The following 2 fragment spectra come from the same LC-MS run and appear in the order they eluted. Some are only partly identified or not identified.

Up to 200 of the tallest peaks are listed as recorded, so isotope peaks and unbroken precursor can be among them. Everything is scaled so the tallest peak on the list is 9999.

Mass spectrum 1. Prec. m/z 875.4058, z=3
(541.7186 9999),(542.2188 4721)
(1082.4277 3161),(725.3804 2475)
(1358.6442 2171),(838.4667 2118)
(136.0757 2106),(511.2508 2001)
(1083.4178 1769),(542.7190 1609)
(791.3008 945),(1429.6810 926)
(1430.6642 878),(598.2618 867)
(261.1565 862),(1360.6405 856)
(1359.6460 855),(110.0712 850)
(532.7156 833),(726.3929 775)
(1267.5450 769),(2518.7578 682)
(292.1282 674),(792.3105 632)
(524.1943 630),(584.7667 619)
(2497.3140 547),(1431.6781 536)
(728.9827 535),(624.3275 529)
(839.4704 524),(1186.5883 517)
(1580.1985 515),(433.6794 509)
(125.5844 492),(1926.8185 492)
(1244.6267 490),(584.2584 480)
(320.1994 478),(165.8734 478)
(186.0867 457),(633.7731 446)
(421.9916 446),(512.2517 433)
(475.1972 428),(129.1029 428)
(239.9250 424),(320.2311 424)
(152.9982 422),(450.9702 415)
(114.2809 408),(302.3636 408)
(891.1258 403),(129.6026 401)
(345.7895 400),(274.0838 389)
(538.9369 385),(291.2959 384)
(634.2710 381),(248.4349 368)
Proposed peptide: YQHHDGQTDIAN[+0.9840]GANYITLSYNK
Probability: 0.65
Next best: YQHHDGQTDIANGAN[+0.9840]YITLSYNK, probability 0.25
Assigned peaks (best match): 110.0712: H immonium; 129.1029: y1-18; 136.0757: Y immonium; 186.0867: int GQ; 261.1565: y2; 292.1282: b2; 433.6794: b7^2; 475.1972: b8-18^2; 511.2508: y4; 512.2517: y4 isotope; 532.7156: b9-18^2; 541.7186: b9^2; 542.2188: b9^2 isotope; 542.7190: b9^2 2nd isotope; 598.2618: b10^2; 624.3275: y5; 633.7731: b11^2; 634.2710: b11^2 isotope; 725.3804: y6; 838.4667: y7; 839.4704: y7 isotope; 1082.4277: b9; 1186.5883: y10; 1358.6442: y12; 1359.6460: y12 isotope; 1360.6405: y12 2nd isotope; 1429.6810: y13

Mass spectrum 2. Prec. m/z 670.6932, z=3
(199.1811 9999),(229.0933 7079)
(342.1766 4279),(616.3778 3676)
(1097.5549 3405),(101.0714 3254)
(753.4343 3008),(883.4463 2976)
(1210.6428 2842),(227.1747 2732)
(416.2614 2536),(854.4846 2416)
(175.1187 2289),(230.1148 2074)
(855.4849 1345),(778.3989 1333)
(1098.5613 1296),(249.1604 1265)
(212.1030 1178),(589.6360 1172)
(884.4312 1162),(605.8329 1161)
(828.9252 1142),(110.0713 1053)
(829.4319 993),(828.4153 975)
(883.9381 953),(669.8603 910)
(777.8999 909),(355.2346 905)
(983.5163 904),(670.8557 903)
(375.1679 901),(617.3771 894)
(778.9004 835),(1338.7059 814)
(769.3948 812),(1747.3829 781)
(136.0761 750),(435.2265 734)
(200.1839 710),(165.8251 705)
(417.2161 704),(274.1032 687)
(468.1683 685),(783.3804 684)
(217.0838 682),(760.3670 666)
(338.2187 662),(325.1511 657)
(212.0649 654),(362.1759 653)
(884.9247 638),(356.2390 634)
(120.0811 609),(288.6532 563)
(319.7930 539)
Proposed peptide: LIQTSEGALNETHSILQR
Probability: 0.99
Assigned peaks: 101.0714: Q immonium; 110.0713: H immonium; 175.1187: y1; 199.1811: a2; 200.1839: a2 isotope; 212.1030: int QT-18; 227.1747: b2; 230.1148: int QT; 274.1032: int SEG; 355.2346: b3; 416.2614: y3; 605.8329: y10^2; 616.3778: y5; 617.3771: y5 isotope; 753.4343: y6; 769.3948: y14-17^2; 777.8999: y14^2; 778.3989: y14^2 isotope; 778.9004: y14^2 2nd isotope; 783.3804: b8-17; 828.4153: y15^2; 854.4846: y7; 855.4849: y7 isotope; 883.4463: y16-18^2; 983.5163: y8; 1097.5549: y9; 1098.5613: y9 isotope; 1210.6428: y10; 1338.7059: y12

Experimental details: Sample source (organism): Bacillus amyloliquefaciens. Shotgun proteomic profiling of the secreted proteins of the biocontrol strain Bacillus amyloliquefaciens Ba168 to identify antimicrobial proteins active against apple blue mold (Penicillium expansum). A single culture supernatant protein sample was analysed; no comparative groups. The sample: strain: Ba168 (CGMCC 6462); material: culture supernatant proteins; medium: inorganic nitrogen medium (glucose, ammonium sulfate); time: 72 h; extract: ammonium sulfate precipitate, tryptic digest. Protein cleavage by trypsin. Instrument of acquisition: Q Exactive.